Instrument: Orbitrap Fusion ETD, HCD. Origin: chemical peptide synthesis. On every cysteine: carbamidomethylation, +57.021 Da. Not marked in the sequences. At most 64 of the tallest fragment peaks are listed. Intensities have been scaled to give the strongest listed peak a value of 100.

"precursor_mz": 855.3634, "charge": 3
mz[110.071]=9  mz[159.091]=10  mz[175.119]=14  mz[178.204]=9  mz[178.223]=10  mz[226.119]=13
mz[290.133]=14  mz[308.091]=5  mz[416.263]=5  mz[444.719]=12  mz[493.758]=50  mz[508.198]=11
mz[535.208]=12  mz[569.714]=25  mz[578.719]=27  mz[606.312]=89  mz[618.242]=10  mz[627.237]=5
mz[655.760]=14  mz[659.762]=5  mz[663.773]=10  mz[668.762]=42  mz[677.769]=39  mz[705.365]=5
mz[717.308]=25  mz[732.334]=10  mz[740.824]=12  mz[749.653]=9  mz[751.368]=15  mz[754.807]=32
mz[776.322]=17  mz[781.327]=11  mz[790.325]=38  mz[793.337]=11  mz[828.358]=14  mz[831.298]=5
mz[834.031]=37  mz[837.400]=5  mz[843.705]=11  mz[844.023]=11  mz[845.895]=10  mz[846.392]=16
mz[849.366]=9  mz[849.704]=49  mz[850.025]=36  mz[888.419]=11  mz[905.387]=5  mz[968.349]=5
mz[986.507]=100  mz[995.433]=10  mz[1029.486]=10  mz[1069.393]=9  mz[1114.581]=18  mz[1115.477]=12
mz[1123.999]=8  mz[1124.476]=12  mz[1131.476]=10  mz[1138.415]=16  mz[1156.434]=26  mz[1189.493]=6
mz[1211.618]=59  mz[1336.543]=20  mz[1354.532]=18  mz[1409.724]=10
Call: WMEQYQHQPM[Oxidation]ADDHGYDAVAR
Assignment confidence: secure, 99%
Runners-up: nothing close
Calculated mass: 2563.0645 Da | Precursor mass error: +1.5 ppm | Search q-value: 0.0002 | Residues the ladder does not order: E3-Q4, Y5-Q8, A11-D12, G15-D17, A18-A20
Labelled peaks: 110.071 is imm. H; 159.091 is imm. W; 175.119 is y1; 290.133 is a2; 416.263 is y4; 444.719 is y8++; 659.762 is y12-H2O++; 668.762 is y12++; 717.308 is y13++; 749.653 is y19+++; 751.368 is y7; 781.327 is b12++; 793.337 is y20+++; 834.031 is p-CH4SO+++; 849.366 is p-H2O+++; 849.704 is p-NH3+++; 850.025 is p-NH3+++ isotope; 888.419 is y8; 905.387 is y16-NH3++; 995.433 is y17++; 1115.477 is y19-NH3++; 1123.999 is y19++; 1131.476 is b8; 1189.493 is y11; 1336.543 is y12